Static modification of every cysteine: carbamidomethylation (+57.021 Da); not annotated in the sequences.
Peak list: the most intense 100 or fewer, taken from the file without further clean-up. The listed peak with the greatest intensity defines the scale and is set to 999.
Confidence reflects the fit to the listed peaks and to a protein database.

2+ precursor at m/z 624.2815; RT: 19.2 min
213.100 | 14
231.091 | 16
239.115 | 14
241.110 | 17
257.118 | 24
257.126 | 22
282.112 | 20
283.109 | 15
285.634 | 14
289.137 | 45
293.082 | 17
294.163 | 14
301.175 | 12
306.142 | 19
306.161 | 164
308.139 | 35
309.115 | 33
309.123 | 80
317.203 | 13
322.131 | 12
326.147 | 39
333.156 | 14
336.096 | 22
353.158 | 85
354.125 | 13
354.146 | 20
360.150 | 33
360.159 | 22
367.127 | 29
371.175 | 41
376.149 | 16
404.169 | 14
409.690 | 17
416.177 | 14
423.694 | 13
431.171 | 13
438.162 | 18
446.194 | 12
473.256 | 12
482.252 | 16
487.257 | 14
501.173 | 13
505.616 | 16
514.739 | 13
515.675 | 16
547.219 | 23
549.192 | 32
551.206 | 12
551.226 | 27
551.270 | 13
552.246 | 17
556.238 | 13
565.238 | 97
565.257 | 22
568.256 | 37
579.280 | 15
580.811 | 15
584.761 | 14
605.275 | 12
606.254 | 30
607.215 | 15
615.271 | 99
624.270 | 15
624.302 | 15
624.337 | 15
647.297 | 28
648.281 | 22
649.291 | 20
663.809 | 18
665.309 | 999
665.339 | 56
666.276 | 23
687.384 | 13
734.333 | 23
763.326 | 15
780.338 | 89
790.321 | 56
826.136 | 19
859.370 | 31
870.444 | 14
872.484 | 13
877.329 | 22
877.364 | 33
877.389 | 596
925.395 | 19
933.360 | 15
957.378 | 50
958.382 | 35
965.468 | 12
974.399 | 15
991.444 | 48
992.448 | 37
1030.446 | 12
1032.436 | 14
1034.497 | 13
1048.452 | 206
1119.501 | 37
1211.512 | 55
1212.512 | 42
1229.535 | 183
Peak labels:
306.161	y2
568.256	y4
665.309	y5
333.156	y5^2+
780.338	y6
877.389	y7
991.444	y8
1048.452	y9
1119.501	y10
257.126	b3
371.175	b4
289.137	y2-17
551.226	y4-17
647.297	y5-18
648.281	y5-17
859.370	y7-18
974.399	y8-17
1030.446	y9-18
239.115	b3-18
353.158	b4-18
354.146	b4-17
565.238	b6-18
615.271	prec-18^2+
360.159	internal DPF
992.448	y8 isotope
Top candidate: QAGNPDPFDMR
Certainty: 0.99
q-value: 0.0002
Measured neutral mass: 1246.548 Da
Order taken from the database: F8-D9, M10-R11

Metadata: The peptides result from digestion with trypsin. Run on timsTOF Pro.